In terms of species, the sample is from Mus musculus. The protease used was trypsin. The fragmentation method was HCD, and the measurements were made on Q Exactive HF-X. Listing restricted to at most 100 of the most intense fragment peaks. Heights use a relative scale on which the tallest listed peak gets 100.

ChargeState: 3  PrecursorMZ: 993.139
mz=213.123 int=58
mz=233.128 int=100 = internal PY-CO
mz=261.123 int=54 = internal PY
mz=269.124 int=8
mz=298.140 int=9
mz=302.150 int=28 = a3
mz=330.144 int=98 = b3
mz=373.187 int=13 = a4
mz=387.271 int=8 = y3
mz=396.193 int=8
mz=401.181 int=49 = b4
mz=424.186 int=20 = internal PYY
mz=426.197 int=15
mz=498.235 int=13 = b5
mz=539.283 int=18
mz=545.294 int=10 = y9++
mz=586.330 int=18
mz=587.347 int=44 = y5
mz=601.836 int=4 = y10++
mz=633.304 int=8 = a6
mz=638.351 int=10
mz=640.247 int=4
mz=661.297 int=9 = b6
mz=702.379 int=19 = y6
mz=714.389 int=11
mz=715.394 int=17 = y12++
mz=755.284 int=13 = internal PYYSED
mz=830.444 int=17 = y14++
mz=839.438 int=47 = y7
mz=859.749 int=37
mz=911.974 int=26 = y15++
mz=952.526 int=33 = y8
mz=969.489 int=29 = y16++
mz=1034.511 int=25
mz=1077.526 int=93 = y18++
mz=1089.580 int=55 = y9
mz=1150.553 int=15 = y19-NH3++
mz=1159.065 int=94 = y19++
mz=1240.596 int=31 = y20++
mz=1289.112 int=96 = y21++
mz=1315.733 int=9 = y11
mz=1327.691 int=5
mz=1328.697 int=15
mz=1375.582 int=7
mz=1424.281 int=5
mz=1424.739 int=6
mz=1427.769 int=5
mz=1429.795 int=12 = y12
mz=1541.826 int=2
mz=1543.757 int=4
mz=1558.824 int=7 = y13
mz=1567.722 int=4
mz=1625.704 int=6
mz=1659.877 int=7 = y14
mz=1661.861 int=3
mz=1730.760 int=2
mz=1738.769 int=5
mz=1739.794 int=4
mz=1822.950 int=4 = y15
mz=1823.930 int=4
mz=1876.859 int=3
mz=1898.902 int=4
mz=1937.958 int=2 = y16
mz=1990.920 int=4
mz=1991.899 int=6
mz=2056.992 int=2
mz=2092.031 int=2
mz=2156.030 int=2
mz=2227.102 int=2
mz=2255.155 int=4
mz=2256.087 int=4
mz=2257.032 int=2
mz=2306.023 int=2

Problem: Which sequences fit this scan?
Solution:
- (pyro)-QAFAPYYSEDYTENLLHLHDAEIVR, probability 0.99

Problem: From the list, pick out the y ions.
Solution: y3, y5, y6, y7, y8, y9, y10, y11, y12, y13, y14, y15, y16, y18, y19, y20 and y21.

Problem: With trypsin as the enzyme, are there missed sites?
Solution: No missed sites.